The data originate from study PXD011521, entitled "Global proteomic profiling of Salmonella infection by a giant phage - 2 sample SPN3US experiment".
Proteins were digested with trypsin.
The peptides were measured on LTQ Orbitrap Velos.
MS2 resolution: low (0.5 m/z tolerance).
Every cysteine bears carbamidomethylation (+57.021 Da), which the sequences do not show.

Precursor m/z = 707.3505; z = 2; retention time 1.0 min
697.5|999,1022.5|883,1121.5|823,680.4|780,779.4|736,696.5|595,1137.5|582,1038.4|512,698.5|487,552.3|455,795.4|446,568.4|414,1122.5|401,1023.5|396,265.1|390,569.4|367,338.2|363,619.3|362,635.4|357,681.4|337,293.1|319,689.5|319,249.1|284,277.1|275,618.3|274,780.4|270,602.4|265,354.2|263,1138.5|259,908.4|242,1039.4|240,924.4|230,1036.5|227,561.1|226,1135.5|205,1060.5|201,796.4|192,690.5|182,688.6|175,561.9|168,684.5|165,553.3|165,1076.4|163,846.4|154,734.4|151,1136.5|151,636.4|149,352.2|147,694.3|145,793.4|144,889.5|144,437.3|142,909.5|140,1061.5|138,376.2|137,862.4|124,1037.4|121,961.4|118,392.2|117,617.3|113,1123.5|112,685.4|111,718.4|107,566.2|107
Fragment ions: no ion series assigned
Proposed peptide: none found
Precursor neutral mass: 1412.686 Da